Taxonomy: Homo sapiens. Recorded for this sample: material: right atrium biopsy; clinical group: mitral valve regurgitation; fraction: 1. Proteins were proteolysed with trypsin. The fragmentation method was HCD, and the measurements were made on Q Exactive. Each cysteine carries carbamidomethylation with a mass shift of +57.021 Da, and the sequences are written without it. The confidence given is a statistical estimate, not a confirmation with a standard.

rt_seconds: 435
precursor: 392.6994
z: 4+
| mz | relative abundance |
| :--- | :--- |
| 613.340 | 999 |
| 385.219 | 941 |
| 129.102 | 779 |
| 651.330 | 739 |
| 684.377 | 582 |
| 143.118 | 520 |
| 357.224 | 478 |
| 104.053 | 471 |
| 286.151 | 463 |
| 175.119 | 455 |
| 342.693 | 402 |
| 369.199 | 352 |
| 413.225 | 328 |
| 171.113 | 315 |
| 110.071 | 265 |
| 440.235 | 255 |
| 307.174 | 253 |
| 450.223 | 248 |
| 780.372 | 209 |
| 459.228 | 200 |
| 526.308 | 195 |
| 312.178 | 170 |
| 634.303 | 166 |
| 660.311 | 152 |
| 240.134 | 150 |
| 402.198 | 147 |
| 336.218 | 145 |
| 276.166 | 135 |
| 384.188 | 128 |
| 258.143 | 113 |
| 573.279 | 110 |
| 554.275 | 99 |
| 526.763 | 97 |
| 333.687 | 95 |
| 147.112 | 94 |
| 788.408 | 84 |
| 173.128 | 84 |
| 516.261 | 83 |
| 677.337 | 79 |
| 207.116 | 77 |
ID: REVMGSKEPNAGHR - 99%
Modifications: none
Molecular formula: C63H106N24O21S
Theoretical neutral mass: 1566.7685 Da
Precursor mass error: -0.0 ppm
Taxon: Homo sapiens
Neutral mass: 1566.768 Da
Order not shown by the fragments: R1-E2
Peak labels:
y1	175.119
y2	312.178
y3	369.199
y4	440.235
y5	554.275
y6	651.330
y7	780.372
y10²⁺	526.763
b2	286.151
b3	385.219
b4	516.261
b5	573.279
b6	660.311
b7	788.408
b8²⁺	459.228
y6-NH3	634.303
b8-H2O²⁺	450.223
a3	357.224
int(KE-H2O)	240.134
int(KE)	258.143
int(GSKE)	402.198
immonium M	104.053
immonium H	110.071